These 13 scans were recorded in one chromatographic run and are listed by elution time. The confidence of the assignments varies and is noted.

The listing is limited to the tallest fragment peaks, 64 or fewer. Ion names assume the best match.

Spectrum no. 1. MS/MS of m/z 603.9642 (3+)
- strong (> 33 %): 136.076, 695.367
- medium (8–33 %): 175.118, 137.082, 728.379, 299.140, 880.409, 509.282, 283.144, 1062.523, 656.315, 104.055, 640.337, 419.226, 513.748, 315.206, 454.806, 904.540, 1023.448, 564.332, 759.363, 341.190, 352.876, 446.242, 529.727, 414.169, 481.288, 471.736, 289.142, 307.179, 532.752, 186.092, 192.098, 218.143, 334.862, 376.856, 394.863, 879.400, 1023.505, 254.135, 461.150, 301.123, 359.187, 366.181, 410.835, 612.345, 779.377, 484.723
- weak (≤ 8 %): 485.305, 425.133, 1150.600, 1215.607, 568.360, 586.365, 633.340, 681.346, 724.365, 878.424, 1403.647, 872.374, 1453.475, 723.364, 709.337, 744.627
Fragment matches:
mz,ion
315.206,y3 +PAK
446.242,y4 +M
728.379,y7 +PGQ
341.190,b3 +RPS
509.282,b5 +PA
656.315,b6 +M[Oxidation]
532.752,b10-H2O(2+)
481.288,a5
104.055,M immonium
ID: RPSPAM[Oxidation]MPPTPGQMPAK
Estimated confidence: 90%
Theoretical neutral mass: 1808.8736 Da
Neutral mass: 1808.871 Da

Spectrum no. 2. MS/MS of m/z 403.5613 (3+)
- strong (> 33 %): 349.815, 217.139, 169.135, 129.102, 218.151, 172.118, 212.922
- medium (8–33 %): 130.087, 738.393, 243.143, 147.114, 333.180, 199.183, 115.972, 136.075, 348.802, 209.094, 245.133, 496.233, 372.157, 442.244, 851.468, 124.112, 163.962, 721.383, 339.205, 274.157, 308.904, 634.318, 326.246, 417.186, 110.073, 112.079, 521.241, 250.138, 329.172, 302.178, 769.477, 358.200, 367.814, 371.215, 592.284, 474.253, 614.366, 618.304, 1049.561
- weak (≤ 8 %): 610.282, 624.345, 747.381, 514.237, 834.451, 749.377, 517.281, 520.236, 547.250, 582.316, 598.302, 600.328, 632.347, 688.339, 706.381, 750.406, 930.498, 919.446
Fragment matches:
mz,ion
147.114,y1 +K
218.151,y2 +A
333.180,y3 +D
496.233,y4 +Y
624.345,y5 +K
738.393,y6 +N
851.468,y7 +L
245.133,b2 +IM
129.102,y1-H2O
130.087,y1-NH3
834.451,y7-NH3
217.139,a2
521.241,internal-NKYD
136.075,Y immonium
ID: IMLLNKYDAK
Estimated confidence: 99%
Theoretical neutral mass: 1207.6635 Da
Neutral mass: 1207.662 Da

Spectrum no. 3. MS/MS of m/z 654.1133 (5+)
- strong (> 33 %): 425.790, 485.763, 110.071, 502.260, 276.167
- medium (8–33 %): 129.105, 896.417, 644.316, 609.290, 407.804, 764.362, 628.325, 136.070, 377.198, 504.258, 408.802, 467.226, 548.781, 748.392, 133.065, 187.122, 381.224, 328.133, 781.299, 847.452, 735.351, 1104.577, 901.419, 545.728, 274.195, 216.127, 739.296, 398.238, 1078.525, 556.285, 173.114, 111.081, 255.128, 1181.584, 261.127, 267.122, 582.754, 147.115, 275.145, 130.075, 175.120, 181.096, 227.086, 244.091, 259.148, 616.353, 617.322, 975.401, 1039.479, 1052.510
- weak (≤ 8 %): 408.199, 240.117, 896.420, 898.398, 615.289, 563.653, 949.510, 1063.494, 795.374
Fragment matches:
mz,ion
175.120,y1 +R
276.167,y2 +T
502.260,y4 +PE
764.362,y6 +FD
901.419,y7 +H
644.316,b5
261.127,b6(3+) +H
896.417,b7 +D
130.075,y2-NH3(2+)
381.224,b3-NH3
1078.525,b9-H2O
110.071,H immonium
ID: RLQMDHDVTITSSKEESGTLHHFDPETR
Estimated confidence: 90%
Theoretical neutral mass: 3265.5422 Da
Neutral mass: 3265.530 Da

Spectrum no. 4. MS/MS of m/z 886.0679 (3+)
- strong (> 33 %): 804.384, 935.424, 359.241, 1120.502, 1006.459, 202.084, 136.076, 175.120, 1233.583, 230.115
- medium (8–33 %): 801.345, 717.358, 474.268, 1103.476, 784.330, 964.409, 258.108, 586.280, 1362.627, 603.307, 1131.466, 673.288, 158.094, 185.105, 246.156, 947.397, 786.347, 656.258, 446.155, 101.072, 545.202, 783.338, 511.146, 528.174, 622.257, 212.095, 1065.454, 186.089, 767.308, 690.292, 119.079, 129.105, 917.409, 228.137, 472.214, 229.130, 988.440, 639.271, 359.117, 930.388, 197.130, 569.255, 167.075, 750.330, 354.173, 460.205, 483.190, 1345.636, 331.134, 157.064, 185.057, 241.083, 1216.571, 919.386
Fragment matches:
mz,ion
175.120,y1 +R
246.156,y2 +A
359.241,y3 +L
474.268,y4 +D
603.307,y5 +E
717.358,y6 +N
804.384,y7 +S
935.424,y8 +M
1006.459,y9 +A
1120.502,y10 +N
1233.583,y11 +L
1362.627,y12 +E
202.084,b2 +SN
545.202,b5 +NND
673.288,b6 +K
801.345,b7 +Q
964.409,b8 +Y
1065.454,b9 +T
158.094,y1-NH3
229.130,y2-NH3
586.280,y5-NH3
917.409,y8-H2O
988.440,y9-H2O
1103.476,y10-NH3
1216.571,y11-NH3
185.057,b2-NH3
528.174,b5-NH3
656.258,b6-NH3
783.338,b7-H2O
784.330,b7-NH3
947.397,b8-NH3
639.271,b11-NH3(2+)
230.115,internal-TQ
258.108,internal-QE
359.117,internal-NED
460.205,internal-TTQE
472.214,internal-NNDK
136.076,Y immonium
ID: SNNNDKQYTTQELNAMSNEDLAR
Estimated confidence: 99%
Theoretical neutral mass: 2655.1831 Da
Neutral mass: 2655.182 Da

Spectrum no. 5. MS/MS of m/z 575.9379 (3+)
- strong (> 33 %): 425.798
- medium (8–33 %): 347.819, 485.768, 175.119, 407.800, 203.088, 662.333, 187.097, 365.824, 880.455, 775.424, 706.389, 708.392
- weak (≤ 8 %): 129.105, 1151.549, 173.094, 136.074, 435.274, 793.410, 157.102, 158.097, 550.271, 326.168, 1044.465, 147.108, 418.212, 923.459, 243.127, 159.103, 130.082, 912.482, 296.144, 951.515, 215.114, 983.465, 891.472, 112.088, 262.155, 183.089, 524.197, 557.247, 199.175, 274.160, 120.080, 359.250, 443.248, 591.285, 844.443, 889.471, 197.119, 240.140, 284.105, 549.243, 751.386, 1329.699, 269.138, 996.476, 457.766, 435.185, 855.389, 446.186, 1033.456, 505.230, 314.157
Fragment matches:
mz,ion
175.119,y1 +R
549.243,y4 +NME
662.333,y5 +L
775.424,y6 +L
443.248,y7-H2O(2+)
112.088,R-NH3 immonium
ID: M[Oxidation]MQGETEKLLNMER
Estimated confidence: 50%
Could also be: MM[Oxidation]QGETEKLLNMER 35%
Neutral mass: 1724.792 Da

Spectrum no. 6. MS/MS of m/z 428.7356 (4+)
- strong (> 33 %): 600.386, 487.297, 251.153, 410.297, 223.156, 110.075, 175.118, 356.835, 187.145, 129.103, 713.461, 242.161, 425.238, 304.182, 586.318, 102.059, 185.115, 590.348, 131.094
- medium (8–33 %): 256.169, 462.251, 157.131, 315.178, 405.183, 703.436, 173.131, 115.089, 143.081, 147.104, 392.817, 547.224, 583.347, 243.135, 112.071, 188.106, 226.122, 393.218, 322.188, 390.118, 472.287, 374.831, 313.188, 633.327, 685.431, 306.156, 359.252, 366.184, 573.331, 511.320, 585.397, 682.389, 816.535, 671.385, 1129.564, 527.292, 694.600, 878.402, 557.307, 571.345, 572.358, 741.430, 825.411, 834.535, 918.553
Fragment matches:
mz,ion
462.251,y4
590.348,y5 +K
703.436,y6 +L
816.535,y7 +I
251.153,b2 +HI
322.188,b3 +A
393.218,b4 +A
129.103,y1-H2O
573.331,y5-NH3
685.431,y6-H2O
304.182,b3-H2O
878.402,b9-H2O
223.156,a2
ID: HIAADGTETILKDSLK
Estimated confidence: 90%
Theoretical neutral mass: 1710.9152 Da
Neutral mass: 1710.913 Da

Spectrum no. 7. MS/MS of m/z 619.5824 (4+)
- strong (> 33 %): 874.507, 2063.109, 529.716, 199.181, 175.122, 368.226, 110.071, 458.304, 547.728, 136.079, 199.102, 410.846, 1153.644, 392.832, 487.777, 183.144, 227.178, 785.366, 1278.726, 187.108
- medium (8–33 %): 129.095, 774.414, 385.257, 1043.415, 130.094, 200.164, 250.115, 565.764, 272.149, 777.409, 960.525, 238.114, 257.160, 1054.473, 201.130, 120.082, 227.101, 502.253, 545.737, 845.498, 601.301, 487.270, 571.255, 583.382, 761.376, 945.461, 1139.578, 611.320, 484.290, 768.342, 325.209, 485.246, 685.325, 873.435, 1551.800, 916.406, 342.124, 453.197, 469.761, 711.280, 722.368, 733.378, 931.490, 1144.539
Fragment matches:
mz,ion
175.122,y1 +R
385.257,y3 +PL
583.382,y5 +VV
1278.726,y11
2063.109,y18
227.178,b2 +LL
368.226,y3-NH3
199.181,a2
110.071,H immonium
120.082,F immonium
ID: LLADPEADRTDFTRPGHVVPLR
Estimated confidence: 90%
Theoretical neutral mass: 2474.3030 Da
Neutral mass: 2474.300 Da

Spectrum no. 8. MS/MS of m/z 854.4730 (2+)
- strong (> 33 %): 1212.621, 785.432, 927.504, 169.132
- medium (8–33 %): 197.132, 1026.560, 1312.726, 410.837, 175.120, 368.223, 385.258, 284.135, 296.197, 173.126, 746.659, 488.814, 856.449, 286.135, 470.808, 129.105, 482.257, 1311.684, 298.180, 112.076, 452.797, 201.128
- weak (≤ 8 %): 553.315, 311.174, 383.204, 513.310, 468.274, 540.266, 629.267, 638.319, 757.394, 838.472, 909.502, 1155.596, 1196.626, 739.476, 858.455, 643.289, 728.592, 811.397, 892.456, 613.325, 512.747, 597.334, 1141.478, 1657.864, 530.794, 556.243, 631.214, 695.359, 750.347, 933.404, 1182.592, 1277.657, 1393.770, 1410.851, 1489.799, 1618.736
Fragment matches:
mz,ion
175.120,y1 +R
385.258,y3 +PL
513.310,y4 +Q
785.432,y7 +GSQ
856.449,y8 +A
927.504,y9 +A
1026.560,y10 +V
1155.596,y11 +E
1212.621,y12 +G
1311.684,y13 +V
298.180,b3 +SLP
368.223,y3-NH3
909.502,y9-H2O
1393.770,y14-NH3
1489.799,y15-H2O
173.126,a2
286.135,internal-VGE
482.257,internal-PVVGE
ID: SLPVVGEVAAGSQQPLR
Estimated confidence: 99%
Theoretical neutral mass: 1706.9315 Da
Neutral mass: 1706.931 Da

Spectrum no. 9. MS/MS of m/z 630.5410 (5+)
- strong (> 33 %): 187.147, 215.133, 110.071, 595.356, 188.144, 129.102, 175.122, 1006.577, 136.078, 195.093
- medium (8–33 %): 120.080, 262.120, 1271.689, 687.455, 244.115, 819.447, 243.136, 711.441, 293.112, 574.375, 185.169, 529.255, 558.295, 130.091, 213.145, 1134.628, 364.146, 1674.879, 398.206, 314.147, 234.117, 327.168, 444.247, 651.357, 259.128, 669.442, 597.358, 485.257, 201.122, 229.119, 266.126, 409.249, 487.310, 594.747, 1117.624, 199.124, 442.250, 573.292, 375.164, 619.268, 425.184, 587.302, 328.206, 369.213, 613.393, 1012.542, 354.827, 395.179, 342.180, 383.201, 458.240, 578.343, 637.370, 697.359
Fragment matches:
mz,ion
175.122,y1 +R
574.375,y5
687.455,y6 +I
1006.577,y9 +STM
1134.628,y10 +Q
1271.689,y11 +H
819.447,y15(2+)
669.442,y6-H2O
1117.624,y10-NH3
485.257,b10-NH3(2+)
266.126,internal-AHG
110.071,H immonium
ID: TKTLLDAGADVLVVDTAHGHQSTMISALKR
Estimated confidence: 60%
Neutral mass: 3147.669 Da

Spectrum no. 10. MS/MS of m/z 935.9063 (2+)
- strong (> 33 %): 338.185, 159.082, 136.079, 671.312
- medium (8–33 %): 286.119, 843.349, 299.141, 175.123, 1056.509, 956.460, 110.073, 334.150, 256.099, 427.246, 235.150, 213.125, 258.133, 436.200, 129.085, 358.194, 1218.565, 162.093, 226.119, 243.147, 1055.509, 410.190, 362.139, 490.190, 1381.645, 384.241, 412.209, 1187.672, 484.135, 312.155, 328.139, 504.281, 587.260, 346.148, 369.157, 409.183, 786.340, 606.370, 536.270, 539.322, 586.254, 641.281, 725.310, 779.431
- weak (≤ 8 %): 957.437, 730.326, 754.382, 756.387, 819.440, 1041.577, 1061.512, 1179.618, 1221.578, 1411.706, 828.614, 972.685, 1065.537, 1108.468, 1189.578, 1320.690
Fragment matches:
mz,ion
338.185,y2 +YR
671.312,y5 +FAD
786.340,y6 +D
843.349,y7 +G
956.460,y8 +L
1055.509,y9 +V
1218.565,y10 +Y
1381.645,y11 +Y
ID: DASDTYYVLGDFADYR
Estimated confidence: 99%
Theoretical neutral mass: 1869.8057 Da
Neutral mass: 1869.798 Da

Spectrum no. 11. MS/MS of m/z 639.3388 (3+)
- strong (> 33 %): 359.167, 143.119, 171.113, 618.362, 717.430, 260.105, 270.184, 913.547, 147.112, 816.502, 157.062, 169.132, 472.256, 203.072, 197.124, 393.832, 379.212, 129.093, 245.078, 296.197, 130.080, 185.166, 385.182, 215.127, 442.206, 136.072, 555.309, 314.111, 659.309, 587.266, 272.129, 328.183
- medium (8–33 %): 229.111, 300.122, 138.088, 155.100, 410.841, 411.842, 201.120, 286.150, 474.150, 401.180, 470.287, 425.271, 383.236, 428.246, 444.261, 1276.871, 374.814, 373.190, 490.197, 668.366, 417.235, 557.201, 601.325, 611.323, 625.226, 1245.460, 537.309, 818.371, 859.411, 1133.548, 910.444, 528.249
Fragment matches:
mz,ion
147.112,y1 +K
618.362,y5
717.430,y6 +V
816.502,y7 +V
913.547,y8 +P
171.113,b2 +GL
270.184,b3 +V
143.119,a2
296.197,internal-PVV
373.190,internal-MQL
472.256,internal-VMQL
ID: GLVLSSDSDEPVVMQLVK
Estimated confidence: 90%
Theoretical neutral mass: 1914.9972 Da
Neutral mass: 1914.995 Da

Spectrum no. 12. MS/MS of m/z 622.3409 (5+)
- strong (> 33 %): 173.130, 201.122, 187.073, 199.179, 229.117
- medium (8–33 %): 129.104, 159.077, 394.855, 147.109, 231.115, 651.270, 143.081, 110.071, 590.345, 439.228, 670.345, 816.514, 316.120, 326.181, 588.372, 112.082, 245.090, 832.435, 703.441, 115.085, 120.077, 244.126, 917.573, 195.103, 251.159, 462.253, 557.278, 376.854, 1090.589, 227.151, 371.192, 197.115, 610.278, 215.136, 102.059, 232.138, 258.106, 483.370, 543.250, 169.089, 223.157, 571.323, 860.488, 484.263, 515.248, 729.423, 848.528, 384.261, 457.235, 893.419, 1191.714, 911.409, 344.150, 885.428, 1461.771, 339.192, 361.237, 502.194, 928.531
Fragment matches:
mz,ion
462.253,y4
590.345,y5 +K
703.441,y6 +L
816.514,y7 +I
917.573,y8 +T
1461.771,y14
571.323,y16(3+) +HI
832.435,y23(3+)
201.122,b2 +SI
173.130,a2
258.106,internal-DAA
371.192,internal-LDAA
110.071,H immonium
ID: SIILDAADEVQIKHIAADGTETILKDSLK
Estimated confidence: 90%
Theoretical neutral mass: 3106.6762 Da
Neutral mass: 3106.668 Da

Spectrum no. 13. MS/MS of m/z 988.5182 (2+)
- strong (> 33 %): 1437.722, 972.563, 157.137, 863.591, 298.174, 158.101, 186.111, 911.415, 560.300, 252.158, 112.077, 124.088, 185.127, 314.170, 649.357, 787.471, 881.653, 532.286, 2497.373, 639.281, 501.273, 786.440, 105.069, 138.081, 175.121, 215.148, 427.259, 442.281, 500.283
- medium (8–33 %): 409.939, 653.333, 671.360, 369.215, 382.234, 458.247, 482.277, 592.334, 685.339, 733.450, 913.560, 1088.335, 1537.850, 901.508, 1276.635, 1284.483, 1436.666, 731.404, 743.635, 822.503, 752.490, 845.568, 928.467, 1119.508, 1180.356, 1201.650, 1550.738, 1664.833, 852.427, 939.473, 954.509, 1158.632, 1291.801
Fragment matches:
mz,ion
175.121,y1 +R
901.508,y8
972.563,y9 +A
1158.632,y11 +AD
185.127,b2 +AI
314.170,b3 +E
427.259,b4 +L
157.137,a2
ID: AIELLYDADADLSLIQGR
Estimated confidence: 90%
Theoretical neutral mass: 1975.0262 Da
Neutral mass: 1975.022 Da

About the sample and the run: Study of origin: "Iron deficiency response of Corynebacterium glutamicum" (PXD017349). The analysed material came from Corynebacterium glutamicum ATCC 13032. Sample conditions: strain: ATCC 13032; genotype: wild type; material: cells; medium: glucose minimal medium; time: late exponential phase; treatment: regular iron; dose: 36 µM iron. Protein cleavage by trypsin. Instrument for these spectra: TripleTOF 6600.